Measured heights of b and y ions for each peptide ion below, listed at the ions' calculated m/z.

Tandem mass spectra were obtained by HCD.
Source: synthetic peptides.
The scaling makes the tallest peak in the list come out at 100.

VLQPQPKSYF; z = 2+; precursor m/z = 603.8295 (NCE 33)
166.086:16 (y1)
213.160:31 (b2)
329.150:7 (y2)
341.218:14 (b3)
433.724:9 (y7++)
544.277:8 (y4)
641.329:100 (y5)
769.388:3 (y6)
866.441:39 (y7)
878.509:2 (b8)
1041.573:1 (b9)

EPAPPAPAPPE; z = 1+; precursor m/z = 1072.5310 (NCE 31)
227.103:2 (b2)
245.113:8 (y2)
298.140:1 (b3)
342.166:100 (y3)
395.193:11 (b4)
413.203:1 (y4)
492.245:4 (b5)
510.256:23 (y5)
563.282:16 (b6)
581.293:2 (y6)
660.335:2 (b7)
678.346:6 (y7)
731.372:18 (b8)
775.398:83 (y8)
828.425:2 (b9)
846.436:4 (y9)
943.488:1 (y10)

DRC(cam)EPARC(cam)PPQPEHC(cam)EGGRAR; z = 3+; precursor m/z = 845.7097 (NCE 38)
175.119:78 (y1)
246.156:27 (y2)
272.135:29 (b2)
323.175:19 (y6++)
443.203:100 (b7++)
471.720:42 (y8++)
516.300:36 (y5)
523.219:39 (b8++)
561.209:85 (b4)
584.767:53 (y10++)
684.301:34 (b11++)
697.323:22 (y12++)
729.298:34 (b6)
745.849:66 (y13++)
797.348:51 (b13++)
805.373:29 (y7)
825.865:14 (y14++)
865.878:19 (b14++)
942.432:36 (y8)
987.960:54 (y17++)
1010.415:20 (b16++)
1181.005:24 (b20++)

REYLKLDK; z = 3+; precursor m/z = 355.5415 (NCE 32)
147.113:45 (y1)
262.140:74 (y2)
286.151:84 (b2)
375.224:50 (y3)
402.242:8 (b6++)
449.214:100 (b3)
503.319:27 (y4)
562.298:43 (b4)
690.393:33 (b5)

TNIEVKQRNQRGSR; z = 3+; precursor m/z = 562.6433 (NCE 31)
216.098:22 (b2)
485.277:4 (b8++)
542.299:4 (b9++)
557.293:100 (b5)
565.318:4 (y9++)
606.328:7 (b10++)
614.853:7 (y10++)
679.374:22 (y11++)
735.916:19 (y12++)

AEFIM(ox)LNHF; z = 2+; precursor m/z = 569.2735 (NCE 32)
166.086:18 (y1)
201.087:95 (b2)
303.145:48 (y2)
339.157:1 (y5++)
348.155:38 (b3)
395.699:13 (y6++)
417.188:31 (y3)
461.239:3 (b4)
469.234:11 (y7++)
530.272:29 (y4)
608.275:2 (b5)
677.308:100 (y5)
790.392:44 (y6)
937.460:38 (y7)
1066.503:3 (y8)

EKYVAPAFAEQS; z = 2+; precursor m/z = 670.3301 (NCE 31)
106.050:18 (y1)
234.108:100 (y2)
258.145:64 (b2)
363.151:16 (y3)
380.205:5 (b7++)
421.208:45 (b3)
434.188:12 (y4)
453.740:24 (b8++)
489.258:18 (b9++)
520.277:51 (b4)
553.779:4 (b10++)
581.257:12 (y5)
591.314:66 (b5)
652.294:1 (y6)
749.346:86 (y7)
759.404:35 (b7)
820.384:28 (y8)
906.472:39 (b8)
919.452:3 (y9)
977.509:28 (b9)
1106.552:31 (b10)

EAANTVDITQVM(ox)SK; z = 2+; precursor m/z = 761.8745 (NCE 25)
147.113:3 (y1)
201.087:9 (b2)
234.145:9 (y2)
272.124:6 (b3)
381.180:20 (y3)
386.167:8 (b4)
480.249:12 (y4)
487.215:11 (b5)
586.283:8 (b6)
608.307:14 (y5)
626.316:6 (y11++)
661.835:6 (y12++)
701.310:3 (b7)
709.355:44 (y6)
814.394:5 (b8)
822.439:20 (y7)
937.466:100 (y8)
1036.534:45 (y9)
1137.582:22 (y10)
1251.625:12 (y11)
1322.662:3 (y12)

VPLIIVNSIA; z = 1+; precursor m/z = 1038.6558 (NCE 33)
197.128:15 (b2)
310.213:50 (b3)
423.297:94 (b4)
503.282:1 (y5)
536.381:100 (b5)
635.449:27 (b6)
749.492:12 (b7)
836.524:10 (b8)
949.608:2 (b9)

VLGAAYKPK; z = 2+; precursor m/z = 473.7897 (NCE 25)
213.160:33 (b2)
244.166:5 (y2)
270.181:7 (b3)
341.218:3 (b4)
367.713:11 (y7++)
372.261:3 (y3)
412.255:2 (b5)
424.255:23 (y8++)
535.324:7 (y4)
606.361:13 (y5)
677.398:6 (y6)
734.420:100 (y7)
847.504:9 (y8)